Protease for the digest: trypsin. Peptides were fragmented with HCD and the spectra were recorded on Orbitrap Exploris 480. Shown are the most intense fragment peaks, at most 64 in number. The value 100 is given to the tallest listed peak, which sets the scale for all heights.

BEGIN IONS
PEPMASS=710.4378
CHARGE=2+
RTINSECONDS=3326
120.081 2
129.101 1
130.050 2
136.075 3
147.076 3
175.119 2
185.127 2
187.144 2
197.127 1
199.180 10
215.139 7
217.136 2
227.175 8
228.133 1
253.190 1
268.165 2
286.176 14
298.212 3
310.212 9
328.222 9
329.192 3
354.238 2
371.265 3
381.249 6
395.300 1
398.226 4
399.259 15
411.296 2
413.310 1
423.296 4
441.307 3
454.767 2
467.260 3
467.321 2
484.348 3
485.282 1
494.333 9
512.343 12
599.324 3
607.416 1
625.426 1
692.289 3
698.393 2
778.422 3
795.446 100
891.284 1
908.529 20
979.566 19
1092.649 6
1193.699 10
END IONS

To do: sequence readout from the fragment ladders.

The precursor at m/z 710.4378, charge 2+, has a neutral mass of 1418.861 Da.

Take water plus a proton (19.018) as the start and read the y series from the C-terminus:
y1 175.119: +156.101 = R
y3 329.192: +154.073 = maybe G + P; order not shown
y(n) 485.282: +156.090 = maybe R, or G + V; order not shown
y(n) 599.324: +114.042 = N
y(n) 698.393: +99.069 = V
y(n) 795.446: +97.053 = P
y(n) 908.529: +113.083 = L/I
y(n) 979.566: +71.037 = A
y(n) 1092.649: +113.083 = L/I
y(n) 1193.699: +101.050 = T
Last y ion to whole peptide (MH+): 226.17 = a mass that would fit L/I + L/I

b series, N-terminal end first, starting from the mass of a proton (1.007):
b2 227.175: +226.168 = a mass that would fit L/I + L/I
b3 328.222: +101.047 = T
b4 441.307: +113.085 = L/I
b5 512.343: +71.036 = A
b6 625.426: +113.083 = L/I

Putting the steps together: <226.168>TLALPVN<156.090><154.073>R. This is not a full sequence. L stands for leucine or isoleucine, which have the same mass.

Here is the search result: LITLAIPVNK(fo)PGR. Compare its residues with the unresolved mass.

LI accounts for the 226.168 gap (calc. 226.168).
K(fo) accounts for the 156.090 gap (calc. 156.090).
PG accounts for the 154.073 gap (calc. 154.074).
Whole peptide: calculated 1418.861 Da, measured 1418.861.

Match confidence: 90%
Assigned peaks:
y1 175.119
y3 329.192
y4 485.282
y5 599.324
y6 698.393
y7 795.446
y7 2+ 398.226
y8 908.529
y8 2+ 454.767
y9 979.566
y10 1092.649
y11 1193.699
b2 227.175
b3 328.222
b4 441.307
b5 512.343
b6 625.426
y7-NH3 778.422
b3-H2O 310.212
b4-H2O 423.296
b5-H2O 494.333
b6-H2O 607.416
a2 199.180
a4 413.310
a5 484.348
int LA 185.127
int IT-CO 187.144
int PV 197.127
int IT 215.139
int TLA-H2O 268.165
int TLA 286.176
int LAI 298.212
int AIPV 381.249
int ITLA 399.259
int PVNK(fo) 467.260